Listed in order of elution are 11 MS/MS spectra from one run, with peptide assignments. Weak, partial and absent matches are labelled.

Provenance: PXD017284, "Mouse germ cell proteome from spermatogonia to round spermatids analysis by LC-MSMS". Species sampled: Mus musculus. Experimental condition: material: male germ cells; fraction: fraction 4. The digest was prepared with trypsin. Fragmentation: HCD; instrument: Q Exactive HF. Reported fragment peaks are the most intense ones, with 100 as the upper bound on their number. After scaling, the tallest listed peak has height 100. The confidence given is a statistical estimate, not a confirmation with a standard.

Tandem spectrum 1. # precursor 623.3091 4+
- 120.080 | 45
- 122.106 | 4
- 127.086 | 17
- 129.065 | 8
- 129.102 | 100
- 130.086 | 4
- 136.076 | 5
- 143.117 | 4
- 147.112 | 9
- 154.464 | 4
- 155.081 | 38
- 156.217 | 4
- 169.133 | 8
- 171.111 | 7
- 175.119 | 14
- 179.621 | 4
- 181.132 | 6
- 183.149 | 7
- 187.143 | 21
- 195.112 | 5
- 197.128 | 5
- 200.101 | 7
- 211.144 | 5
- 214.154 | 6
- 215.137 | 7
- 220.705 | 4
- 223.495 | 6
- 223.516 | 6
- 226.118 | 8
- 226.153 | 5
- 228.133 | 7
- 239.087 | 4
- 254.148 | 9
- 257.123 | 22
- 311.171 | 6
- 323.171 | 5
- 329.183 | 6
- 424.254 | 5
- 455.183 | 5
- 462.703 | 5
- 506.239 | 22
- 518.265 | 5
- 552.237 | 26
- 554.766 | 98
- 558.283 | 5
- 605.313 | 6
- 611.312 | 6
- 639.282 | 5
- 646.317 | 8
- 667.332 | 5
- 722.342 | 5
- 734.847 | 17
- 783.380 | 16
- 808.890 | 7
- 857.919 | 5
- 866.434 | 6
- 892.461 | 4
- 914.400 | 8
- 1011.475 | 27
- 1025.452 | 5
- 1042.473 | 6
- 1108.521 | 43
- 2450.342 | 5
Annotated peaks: 120.08 = imm. F; 175.12 = y1; 211.14 = b2-NH3; 257.12 = internal-GAQ; 323.17 = internal-PPQ; 455.18 = internal-PQND; 506.24 = y8^2; 518.27 = y4; 552.24 = internal-PPQND; 554.77 = y9^2; 611.31 = y10^2; 646.32 = y5; 783.38 = y6; 866.43 = b8; 1011.48 = y8; 1108.52 = y9
Plausible peptides:
- KVPPQNDSFGAQLPPMHQQQSR [fairly high, 90%]
PTMs: none
Calculated monoisotopic mass: 2489.2234 Da

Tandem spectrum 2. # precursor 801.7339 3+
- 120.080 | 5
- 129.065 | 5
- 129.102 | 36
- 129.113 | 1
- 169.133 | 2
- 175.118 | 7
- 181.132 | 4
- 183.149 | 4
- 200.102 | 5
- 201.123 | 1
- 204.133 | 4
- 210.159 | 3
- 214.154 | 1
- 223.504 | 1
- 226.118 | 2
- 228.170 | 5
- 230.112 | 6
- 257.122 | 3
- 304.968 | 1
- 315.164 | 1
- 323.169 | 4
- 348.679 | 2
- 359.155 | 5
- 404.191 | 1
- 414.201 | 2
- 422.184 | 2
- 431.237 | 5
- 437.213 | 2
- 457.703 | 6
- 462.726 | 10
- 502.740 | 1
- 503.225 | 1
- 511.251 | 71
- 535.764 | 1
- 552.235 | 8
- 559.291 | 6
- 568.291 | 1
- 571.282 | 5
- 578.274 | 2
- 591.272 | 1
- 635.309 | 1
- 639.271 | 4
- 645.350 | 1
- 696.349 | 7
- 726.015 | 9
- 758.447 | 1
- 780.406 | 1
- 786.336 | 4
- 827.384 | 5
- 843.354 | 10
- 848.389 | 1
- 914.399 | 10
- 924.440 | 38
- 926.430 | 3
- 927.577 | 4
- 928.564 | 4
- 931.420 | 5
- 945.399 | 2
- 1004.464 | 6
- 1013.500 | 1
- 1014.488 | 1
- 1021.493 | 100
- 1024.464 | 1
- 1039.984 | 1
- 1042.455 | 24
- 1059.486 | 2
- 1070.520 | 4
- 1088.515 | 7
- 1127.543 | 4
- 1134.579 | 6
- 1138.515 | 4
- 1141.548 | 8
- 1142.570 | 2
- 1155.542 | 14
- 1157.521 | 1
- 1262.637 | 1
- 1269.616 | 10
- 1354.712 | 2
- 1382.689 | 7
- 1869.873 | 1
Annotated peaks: 120.08 = imm. F; 129.07 = internal-GA; 129.11 = imm. R; 175.12 = y1; 200.10 = internal-AQ; 210.16 = b2-H2O; 226.12 = internal-PQ; 228.17 = b2; 257.12 = internal-QQ; 323.17 = internal-PPQ; 348.68 = y5^2; 404.19 = internal-FGAQ; 414.20 = y6^2; 431.24 = y3; 437.21 = internal-PPQN; 462.73 = y7^2; 502.74 = y8-NH3^2; 511.25 = y8^2; 535.76 = b10^2; 552.24 = internal-PPQND; 559.29 = y4; 571.28 = b11^2; 635.31 = b12^2; 639.27 = internal-PPQNDS; 696.35 = y5; 726.02 = y19^3; 827.38 = y6; 924.44 = y7; 1004.46 = y8-NH3; 1013.50 = b9; 1021.49 = y8; 1039.98 = y18^2; 1070.52 = b10; 1088.52 = y19^2; 1134.58 = y9; 1141.55 = b11; 1262.64 = y10; 1269.62 = b12; 1354.71 = a13; 1382.69 = b13
Plausible peptides:
- KVPPQNDSFGAQLPPMHQQQR [high, 99%]
PTMs: none
Calculated monoisotopic mass: 2402.1913 Da

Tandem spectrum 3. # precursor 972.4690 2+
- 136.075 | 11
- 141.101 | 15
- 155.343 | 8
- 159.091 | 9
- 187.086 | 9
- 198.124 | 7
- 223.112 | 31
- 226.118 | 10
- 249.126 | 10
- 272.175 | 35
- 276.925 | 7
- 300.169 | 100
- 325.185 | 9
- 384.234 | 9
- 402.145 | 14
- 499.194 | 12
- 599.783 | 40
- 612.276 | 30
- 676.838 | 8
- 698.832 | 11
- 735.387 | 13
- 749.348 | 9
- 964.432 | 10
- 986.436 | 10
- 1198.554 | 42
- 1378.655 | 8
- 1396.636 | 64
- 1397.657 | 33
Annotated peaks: 159.09 = imm. W; 272.18 = a2; 300.17 = b2; 599.78 = y10^2; 698.83 = y12^2; 735.39 = y6; 749.35 = y13^2; 964.43 = y8; 1198.55 = y10; 1378.66 = y12-H2O; 1396.64 = y12
Plausible peptides:
- LWFTPTPHNDKEAMTR [fairly high, 90%]
PTMs: none
Calculated monoisotopic mass: 1942.9360 Da

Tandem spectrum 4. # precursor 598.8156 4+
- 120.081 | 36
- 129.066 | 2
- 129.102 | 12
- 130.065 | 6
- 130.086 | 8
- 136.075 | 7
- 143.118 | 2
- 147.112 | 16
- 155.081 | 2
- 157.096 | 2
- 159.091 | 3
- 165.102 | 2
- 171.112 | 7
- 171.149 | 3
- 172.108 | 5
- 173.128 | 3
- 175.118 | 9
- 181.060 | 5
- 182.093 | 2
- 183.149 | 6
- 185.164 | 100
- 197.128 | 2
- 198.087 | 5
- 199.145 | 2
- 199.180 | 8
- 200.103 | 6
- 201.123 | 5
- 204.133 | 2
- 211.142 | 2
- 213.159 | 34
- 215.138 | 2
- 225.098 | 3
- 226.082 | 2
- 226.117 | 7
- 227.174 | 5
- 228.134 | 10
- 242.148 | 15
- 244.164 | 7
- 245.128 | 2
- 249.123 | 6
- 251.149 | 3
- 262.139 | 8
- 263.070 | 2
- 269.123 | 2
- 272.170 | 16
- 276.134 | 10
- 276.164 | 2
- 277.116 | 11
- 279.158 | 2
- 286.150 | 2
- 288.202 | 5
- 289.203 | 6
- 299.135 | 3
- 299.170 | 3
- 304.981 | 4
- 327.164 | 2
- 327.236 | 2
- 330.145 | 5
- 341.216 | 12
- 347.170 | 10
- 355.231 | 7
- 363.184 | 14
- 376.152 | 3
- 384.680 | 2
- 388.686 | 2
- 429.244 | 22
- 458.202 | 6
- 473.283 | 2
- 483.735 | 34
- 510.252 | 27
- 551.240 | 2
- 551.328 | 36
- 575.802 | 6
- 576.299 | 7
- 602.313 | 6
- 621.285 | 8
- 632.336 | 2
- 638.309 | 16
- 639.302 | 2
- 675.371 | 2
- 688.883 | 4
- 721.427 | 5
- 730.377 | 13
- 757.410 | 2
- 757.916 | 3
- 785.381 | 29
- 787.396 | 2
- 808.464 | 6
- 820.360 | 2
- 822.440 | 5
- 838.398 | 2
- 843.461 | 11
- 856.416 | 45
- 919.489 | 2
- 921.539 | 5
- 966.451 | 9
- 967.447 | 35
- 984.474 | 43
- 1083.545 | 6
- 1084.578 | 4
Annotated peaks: 175.12 = y1; 225.10 = b2-H2O; 226.08 = b2-NH3; 272.17 = y2; 279.16 = y4^2; 575.80 = y10^2; 576.30 = y10^2 iso1; 632.34 = y11^2; 688.88 = y12^2; 757.41 = y13^2; 757.92 = y13^2 iso1
Plausible peptides:
- QNPSNPLQHIIPGPNLDREPR [medium, 75%]
- anything else [very low, 25%]

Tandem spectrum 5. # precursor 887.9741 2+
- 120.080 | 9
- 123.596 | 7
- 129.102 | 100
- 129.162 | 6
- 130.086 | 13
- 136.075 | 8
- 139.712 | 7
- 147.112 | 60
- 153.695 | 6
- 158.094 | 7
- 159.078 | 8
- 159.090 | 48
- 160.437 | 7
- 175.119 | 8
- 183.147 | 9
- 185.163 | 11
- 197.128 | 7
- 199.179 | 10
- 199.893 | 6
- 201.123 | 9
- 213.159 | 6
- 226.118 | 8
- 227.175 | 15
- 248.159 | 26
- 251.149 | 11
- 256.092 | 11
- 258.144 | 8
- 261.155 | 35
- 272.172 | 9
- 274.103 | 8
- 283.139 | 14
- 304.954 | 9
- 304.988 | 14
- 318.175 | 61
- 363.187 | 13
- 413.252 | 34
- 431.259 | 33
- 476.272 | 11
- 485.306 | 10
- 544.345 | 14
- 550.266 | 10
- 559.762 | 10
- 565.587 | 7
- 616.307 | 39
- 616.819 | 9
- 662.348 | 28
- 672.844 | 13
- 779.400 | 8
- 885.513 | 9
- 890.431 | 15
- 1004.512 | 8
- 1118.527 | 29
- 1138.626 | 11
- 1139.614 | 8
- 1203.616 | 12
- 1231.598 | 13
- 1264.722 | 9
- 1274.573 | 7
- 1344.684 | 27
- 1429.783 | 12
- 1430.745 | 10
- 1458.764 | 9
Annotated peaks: 120.08 = imm. F; 129.10 = y1-H2O; 130.09 = y1-NH3; 147.11 = y1; 261.16 = y2; 318.18 = y3; 431.26 = y4; 544.35 = y5; 559.76 = b9^2; 616.31 = b10^2; 672.84 = b11^2; 885.51 = y8; 890.43 = b7; 1118.53 = b9; 1203.62 = a10; 1231.60 = b10; 1344.68 = b11
Plausible peptides:
- VKDRDEFPMILIGNK [high, 99%]
PTMs: none
Calculated monoisotopic mass: 1773.9447 Da

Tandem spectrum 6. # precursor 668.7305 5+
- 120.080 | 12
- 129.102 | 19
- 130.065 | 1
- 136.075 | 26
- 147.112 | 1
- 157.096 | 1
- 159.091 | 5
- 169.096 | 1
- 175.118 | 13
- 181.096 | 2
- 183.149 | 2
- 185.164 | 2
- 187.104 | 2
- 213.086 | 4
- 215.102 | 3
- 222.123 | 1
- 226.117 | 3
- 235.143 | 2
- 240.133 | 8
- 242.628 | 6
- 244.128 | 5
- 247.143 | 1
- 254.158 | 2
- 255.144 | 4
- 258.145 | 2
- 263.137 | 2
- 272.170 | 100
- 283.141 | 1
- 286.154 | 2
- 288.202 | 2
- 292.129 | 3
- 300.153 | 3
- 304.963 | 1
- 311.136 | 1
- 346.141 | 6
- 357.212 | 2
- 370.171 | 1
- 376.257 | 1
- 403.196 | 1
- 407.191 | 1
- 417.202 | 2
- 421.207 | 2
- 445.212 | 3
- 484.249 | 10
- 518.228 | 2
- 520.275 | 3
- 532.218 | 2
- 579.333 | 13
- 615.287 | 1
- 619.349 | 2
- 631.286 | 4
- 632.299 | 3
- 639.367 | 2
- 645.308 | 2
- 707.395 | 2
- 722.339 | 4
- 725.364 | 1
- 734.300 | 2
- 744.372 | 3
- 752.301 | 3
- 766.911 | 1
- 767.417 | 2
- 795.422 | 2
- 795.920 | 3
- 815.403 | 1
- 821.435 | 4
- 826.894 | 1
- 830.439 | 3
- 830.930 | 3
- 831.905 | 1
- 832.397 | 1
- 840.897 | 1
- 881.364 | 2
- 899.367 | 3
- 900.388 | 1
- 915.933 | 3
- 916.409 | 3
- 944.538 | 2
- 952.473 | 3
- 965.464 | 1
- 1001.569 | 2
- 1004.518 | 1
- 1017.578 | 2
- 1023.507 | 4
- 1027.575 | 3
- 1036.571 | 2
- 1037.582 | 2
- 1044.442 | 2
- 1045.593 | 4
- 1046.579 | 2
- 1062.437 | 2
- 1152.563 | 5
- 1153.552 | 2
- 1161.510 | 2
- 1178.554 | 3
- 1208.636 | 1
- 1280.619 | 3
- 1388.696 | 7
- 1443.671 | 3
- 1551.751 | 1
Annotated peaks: 120.08 = imm. F; 136.08 = imm. Y; 175.12 = y1; 213.09 = internal-PD; 235.14 = internal-YV-CO; 240.13 = b2-H2O; 242.63 = y4^2; 244.13 = internal-DK; 255.14 = y2-NH3; 258.15 = b2; 263.14 = internal-YV; 272.17 = y2; 283.14 = internal-FY-CO; 311.14 = internal-FY; 357.21 = internal-LDK; 370.17 = y3-NH3; 403.20 = b3-H2O; 407.19 = internal-KYD; 421.21 = b3; 484.25 = y4; 518.23 = b4-H2O; 520.28 = internal-LDKY; 615.29 = y5; 725.36 = y12^2; 734.30 = b6-H2O; 752.30 = b6; 821.44 = y14-H2O^2; 830.44 = y14^2; 832.40 = b13-NH3^2; 840.90 = b13^2; 881.36 = b7-H2O; 899.37 = b7; 1023.51 = b25^3; 1044.44 = b8-H2O; 1062.44 = b8; 1161.51 = b9
Plausible peptides:
- EKYDTDFYVLDKYPLAVRPFYTMPDPR [fairly high, 90%]
PTMs: none
Calculated monoisotopic mass: 3338.6322 Da

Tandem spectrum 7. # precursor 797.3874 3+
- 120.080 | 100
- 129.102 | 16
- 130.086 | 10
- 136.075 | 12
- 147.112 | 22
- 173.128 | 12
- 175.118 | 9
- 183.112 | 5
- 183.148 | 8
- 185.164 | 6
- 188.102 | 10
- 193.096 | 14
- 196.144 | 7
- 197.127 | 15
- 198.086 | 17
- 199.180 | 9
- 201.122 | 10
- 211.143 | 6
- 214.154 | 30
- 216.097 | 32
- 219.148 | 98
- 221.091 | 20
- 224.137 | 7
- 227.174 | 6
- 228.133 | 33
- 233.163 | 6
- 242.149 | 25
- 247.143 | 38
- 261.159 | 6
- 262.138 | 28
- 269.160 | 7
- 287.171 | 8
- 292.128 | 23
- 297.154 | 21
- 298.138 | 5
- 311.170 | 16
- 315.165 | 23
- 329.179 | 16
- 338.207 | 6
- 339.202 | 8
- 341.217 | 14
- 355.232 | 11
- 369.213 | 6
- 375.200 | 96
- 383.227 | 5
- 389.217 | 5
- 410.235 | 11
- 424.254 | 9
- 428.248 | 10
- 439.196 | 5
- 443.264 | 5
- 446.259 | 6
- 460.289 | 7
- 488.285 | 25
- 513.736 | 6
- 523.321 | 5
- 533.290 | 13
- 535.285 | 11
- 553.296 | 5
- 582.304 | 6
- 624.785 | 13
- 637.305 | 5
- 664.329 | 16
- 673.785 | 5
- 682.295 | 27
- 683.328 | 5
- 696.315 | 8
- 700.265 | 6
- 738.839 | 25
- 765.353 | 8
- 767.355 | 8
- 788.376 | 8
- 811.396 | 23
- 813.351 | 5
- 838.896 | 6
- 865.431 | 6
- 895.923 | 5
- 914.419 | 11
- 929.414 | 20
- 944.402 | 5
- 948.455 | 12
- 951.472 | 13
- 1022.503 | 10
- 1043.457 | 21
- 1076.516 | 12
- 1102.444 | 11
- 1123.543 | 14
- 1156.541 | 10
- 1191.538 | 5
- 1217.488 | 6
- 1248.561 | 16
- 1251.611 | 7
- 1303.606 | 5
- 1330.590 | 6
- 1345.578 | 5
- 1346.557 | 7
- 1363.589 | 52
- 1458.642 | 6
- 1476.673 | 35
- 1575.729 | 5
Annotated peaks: 120.08 = imm. F; 175.12 = y1; 513.74 = b9^2; 582.30 = b5; 637.31 = y4; 765.35 = y5; 895.92 = y15-H2O^2; 929.41 = b8; 951.47 = y7; 1022.50 = y8; 1123.54 = y9; 1251.61 = y10
Plausible peptides:
- HLM(ox)ALTMDPLQTASVQWFER [fairly high, 85%]
- HLMALTM(ox)DPLQTASVQWFER [very low, 5%]
Same sequence; the site is what is uncertain.
PTMs: oxidation on M3
Calculated monoisotopic mass: 2389.1559 Da

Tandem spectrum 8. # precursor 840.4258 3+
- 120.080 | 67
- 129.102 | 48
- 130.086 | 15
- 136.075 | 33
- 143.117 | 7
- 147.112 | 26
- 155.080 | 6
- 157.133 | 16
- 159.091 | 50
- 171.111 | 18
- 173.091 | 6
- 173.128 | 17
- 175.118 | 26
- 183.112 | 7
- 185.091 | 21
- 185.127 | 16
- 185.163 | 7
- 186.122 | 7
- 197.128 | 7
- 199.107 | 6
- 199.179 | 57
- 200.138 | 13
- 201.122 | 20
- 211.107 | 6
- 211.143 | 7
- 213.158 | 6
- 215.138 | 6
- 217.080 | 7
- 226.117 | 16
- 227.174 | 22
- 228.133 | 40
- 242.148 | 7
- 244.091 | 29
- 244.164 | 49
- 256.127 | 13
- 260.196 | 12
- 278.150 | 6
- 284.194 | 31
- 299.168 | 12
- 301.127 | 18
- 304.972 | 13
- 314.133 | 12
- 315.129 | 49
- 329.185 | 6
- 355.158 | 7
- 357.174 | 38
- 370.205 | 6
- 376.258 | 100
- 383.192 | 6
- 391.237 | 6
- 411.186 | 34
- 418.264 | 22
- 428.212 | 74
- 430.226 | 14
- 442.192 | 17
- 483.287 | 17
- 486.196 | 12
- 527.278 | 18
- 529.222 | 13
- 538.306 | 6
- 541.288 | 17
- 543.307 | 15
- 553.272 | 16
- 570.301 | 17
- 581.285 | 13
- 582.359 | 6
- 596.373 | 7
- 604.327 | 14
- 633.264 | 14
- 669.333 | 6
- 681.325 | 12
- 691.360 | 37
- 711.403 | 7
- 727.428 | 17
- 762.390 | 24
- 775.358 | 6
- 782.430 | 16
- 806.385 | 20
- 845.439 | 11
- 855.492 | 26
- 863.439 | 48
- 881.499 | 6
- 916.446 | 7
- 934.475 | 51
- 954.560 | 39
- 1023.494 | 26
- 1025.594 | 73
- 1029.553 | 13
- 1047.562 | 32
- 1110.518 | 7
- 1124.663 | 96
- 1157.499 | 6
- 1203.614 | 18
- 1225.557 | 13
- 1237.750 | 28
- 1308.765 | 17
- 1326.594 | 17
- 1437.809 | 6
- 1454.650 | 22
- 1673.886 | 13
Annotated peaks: 120.08 = imm. F; 129.10 = y1-H2O; 130.09 = y1-NH3; 143.12 = a2; 147.11 = y1; 159.09 = imm. W; 171.11 = b2; 201.12 = y4-NH3^2; 244.09 = internal-ADG; 260.20 = y2; 284.19 = internal-VLA; 314.13 = internal-PTD; 418.26 = y4; 442.19 = internal-PTDQ; 553.27 = b5-NH3; 570.30 = b5; 604.33 = y6; 681.33 = b6-NH3; 691.36 = y7; 762.39 = y8; 863.44 = y9; 934.48 = y10; 1029.55 = y11-H2O; 1047.56 = y11
Plausible peptides:
- GLWNVQFSPTDQVLATASADGTIK [high, 99%]
PTMs: none
Calculated monoisotopic mass: 2518.2704 Da

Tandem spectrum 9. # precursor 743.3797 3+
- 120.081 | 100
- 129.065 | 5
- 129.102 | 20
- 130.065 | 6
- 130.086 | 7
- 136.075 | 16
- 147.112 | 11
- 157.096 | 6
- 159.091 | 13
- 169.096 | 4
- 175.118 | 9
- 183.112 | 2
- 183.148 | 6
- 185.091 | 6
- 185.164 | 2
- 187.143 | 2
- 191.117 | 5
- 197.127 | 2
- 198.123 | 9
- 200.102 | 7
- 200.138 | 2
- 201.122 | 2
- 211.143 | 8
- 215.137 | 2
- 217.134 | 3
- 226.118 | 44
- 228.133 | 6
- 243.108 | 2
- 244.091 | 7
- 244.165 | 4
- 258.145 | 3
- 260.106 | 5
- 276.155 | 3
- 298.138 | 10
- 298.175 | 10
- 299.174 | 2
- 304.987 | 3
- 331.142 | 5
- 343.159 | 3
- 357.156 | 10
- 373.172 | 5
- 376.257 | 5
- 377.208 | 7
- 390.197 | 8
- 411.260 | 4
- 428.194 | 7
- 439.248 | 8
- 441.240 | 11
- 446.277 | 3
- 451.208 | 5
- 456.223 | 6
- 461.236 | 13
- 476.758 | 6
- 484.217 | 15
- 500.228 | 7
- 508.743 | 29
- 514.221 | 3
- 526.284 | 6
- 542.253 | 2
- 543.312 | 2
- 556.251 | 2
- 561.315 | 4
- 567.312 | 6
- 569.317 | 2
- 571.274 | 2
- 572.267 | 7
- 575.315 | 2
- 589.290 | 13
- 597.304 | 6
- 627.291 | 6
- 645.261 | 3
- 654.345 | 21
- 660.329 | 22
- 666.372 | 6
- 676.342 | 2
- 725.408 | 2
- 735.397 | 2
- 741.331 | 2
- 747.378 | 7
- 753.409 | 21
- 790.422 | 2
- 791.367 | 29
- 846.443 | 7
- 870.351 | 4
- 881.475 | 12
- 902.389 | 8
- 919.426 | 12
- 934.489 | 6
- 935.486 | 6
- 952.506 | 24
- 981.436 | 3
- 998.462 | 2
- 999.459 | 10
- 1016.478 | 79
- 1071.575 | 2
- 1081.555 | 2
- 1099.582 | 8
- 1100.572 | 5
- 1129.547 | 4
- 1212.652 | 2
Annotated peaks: 120.08 = imm. F; 129.10 = y1-H2O; 130.09 = y1-NH3; 147.11 = y1; 157.10 = a2; 183.15 = internal-PL-CO; 185.09 = b2; 198.12 = internal-PQ-CO; 200.10 = internal-QA; 200.14 = internal-QV-CO; 211.14 = internal-PL; 226.12 = internal-PQ; 228.13 = internal-QV; 244.09 = internal-DQ; 258.15 = y2-H2O; 260.11 = internal-QM; 276.16 = y2; 298.18 = b3; 331.14 = internal-QMA; 343.16 = internal-DQV; 357.16 = internal-PQM; 373.17 = y3-NH3; 390.20 = y3; 411.26 = b4; 428.19 = internal-PQMA; 451.21 = y8-H2O^2; 461.24 = y4; 500.23 = y9-NH3^2; 508.74 = y9^2; 526.28 = b5; 556.25 = internal-PQMAQ; 567.31 = internal-PLLDQ; 571.27 = y5-H2O; 572.27 = y5-NH3; 589.29 = y5; 627.29 = internal-PQMAQA; 654.35 = b6; 660.33 = y6; 735.40 = b7-H2O; 753.41 = b7; 791.37 = y7; 881.48 = b8; 902.39 = y8-NH3; 919.43 = y8; 934.49 = b9-H2O; 935.49 = b9-NH3; 952.51 = b9; 998.46 = y9-H2O; 999.46 = y9-NH3; 1016.48 = y9; 1071.58 = a10; 1081.56 = b10-H2O; 1099.58 = b10; 1212.65 = b11
Plausible peptides:
- SPLLDQVQAFLPQMAQANEK [high, 99%]
PTMs: none
Calculated monoisotopic mass: 2227.1307 Da

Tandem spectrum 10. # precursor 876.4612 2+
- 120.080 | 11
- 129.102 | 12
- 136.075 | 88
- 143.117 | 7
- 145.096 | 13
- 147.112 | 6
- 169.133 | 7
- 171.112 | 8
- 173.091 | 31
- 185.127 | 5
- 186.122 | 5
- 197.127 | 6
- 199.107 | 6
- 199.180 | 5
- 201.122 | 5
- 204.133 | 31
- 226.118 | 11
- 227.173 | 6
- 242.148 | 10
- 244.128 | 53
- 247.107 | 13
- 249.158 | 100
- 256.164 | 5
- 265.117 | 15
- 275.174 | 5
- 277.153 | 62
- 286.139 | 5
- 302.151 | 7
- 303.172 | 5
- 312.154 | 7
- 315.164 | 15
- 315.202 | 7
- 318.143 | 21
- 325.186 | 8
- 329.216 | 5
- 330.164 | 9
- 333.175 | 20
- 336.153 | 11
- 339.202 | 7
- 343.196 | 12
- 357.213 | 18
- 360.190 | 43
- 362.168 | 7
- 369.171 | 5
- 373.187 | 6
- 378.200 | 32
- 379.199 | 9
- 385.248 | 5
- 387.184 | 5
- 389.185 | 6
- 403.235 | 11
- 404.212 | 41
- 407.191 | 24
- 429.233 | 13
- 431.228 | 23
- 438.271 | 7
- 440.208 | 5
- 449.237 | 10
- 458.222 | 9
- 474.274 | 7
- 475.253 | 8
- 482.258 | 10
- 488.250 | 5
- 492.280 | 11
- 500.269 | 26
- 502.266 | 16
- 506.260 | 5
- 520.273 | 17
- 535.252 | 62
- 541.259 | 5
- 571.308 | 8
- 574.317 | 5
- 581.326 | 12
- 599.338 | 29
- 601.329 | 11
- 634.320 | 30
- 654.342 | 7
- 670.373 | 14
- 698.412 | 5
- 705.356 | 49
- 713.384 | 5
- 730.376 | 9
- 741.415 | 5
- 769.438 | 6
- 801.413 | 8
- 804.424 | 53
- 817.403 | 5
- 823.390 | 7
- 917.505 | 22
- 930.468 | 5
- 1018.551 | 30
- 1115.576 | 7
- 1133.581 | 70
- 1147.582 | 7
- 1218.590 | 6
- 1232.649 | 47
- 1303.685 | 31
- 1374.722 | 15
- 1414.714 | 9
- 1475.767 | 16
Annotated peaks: 129.10 = y1-H2O; 136.08 = imm. Y; 143.12 = internal-AV-CO; 145.10 = internal-TA-CO; 147.11 = y1; 171.11 = internal-AV; 173.09 = internal-TA; 186.12 = y2-H2O; 204.13 = y2; 226.12 = internal-TAA-H2O; 242.15 = internal-AAV; 244.13 = internal-TAA; 247.11 = internal-YT-H2O; 249.16 = a2; 265.12 = internal-YT; 277.15 = b2; 286.14 = internal-AVD; 302.15 = internal-AVM; 312.15 = internal-DTI-H2O; 315.16 = y3-H2O; 318.14 = internal-YTA-H2O; 330.16 = internal-DTI; 333.18 = y3; 336.15 = internal-YTA; 343.20 = internal-TAAV; 360.19 = b3-H2O; 373.19 = internal-AVMA; 378.20 = b3; 387.18 = y4-NH3; 404.21 = y4; 407.19 = internal-YTAA; 429.23 = internal-VDTI; 431.23 = b4-H2O; 449.24 = b4; 492.28 = a5; 502.27 = b5-H2O; 520.27 = b5; 535.25 = y5; 601.33 = b6-H2O; 634.32 = y6; 705.36 = y7; 804.42 = y8; 817.40 = b8-H2O; 917.51 = y9; 1018.55 = y10; 1115.58 = y11-H2O; 1133.58 = y11; 1232.65 = y12; 1303.69 = y13; 1374.72 = y14; 1475.77 = y15
Plausible peptides:
- LYTAAVDTIVAVMAEGK [high, 99%]
PTMs: none
Calculated monoisotopic mass: 1750.9175 Da

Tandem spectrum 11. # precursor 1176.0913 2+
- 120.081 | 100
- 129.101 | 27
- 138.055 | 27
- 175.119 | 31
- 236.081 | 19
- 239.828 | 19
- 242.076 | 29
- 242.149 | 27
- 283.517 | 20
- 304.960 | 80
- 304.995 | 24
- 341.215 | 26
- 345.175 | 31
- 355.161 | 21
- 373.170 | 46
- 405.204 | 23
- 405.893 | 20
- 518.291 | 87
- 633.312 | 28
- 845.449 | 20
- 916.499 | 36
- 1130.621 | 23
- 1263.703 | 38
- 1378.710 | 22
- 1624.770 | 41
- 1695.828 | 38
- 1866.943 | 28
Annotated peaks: 120.08 = imm. F; 175.12 = y1; 242.08 = b3-H2O; 242.15 = internal-GLA; 341.22 = internal-GILG; 345.18 = a4; 355.16 = b4-H2O; 373.17 = b4; 405.20 = y3; 518.29 = y4; 633.31 = y5; 916.50 = y8; 1263.70 = y11; 1378.71 = y12; 1624.77 = y14; 1695.83 = y15
Plausible peptides:
- DSGILGLAMDDFSIAVLDIETR [fairly high, 90%]
PTMs: none
Calculated monoisotopic mass: 2350.1726 Da